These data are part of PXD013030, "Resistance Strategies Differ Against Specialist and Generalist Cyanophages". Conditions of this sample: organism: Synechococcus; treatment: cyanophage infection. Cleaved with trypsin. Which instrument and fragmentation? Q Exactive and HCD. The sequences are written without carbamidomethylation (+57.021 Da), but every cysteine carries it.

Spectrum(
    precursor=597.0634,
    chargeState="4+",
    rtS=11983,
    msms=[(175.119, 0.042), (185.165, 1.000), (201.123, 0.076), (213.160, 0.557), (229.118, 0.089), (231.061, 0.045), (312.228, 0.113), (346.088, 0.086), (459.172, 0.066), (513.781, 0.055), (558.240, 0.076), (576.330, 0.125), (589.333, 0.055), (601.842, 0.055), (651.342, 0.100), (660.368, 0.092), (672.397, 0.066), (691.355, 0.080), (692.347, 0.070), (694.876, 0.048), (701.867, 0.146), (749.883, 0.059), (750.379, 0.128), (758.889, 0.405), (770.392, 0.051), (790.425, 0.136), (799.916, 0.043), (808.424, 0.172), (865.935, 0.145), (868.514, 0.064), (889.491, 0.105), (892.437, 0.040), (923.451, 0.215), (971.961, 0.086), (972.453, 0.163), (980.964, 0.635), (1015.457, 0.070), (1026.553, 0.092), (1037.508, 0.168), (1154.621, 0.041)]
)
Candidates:
1. VIVLDDDVNTFQHVVDCLRK (very high, 99%)
Modifications: only the fixed ones
Mass error: +3.6 ppm
Share of listed intensity explained: 88%
Peak identities:
- a2, 185.165
- internal-LD-CO, 201.123
- b2, 213.160
- internal-LD, 229.118
- internal-DD, 231.061
- b3, 312.228
- internal-DDD, 346.088
- internal-LDDD, 459.172
- y8++, 513.781
- y4, 576.330
- y10++, 651.342
- y5, 691.355
- y11++, 701.867
- y12-H2O++, 749.883
- y12-NH3++, 750.379
- y12++, 758.889
- b7, 770.392
- y6, 790.425
- y13-NH3++, 799.916
- y13++, 808.424
- y14++, 865.935
- y7, 889.491
- y15++, 923.451
- y16-H2O++, 971.961
- y16-NH3++, 972.453
- y16++, 980.964
- y8, 1026.553
- y17++, 1037.508
- y9, 1154.621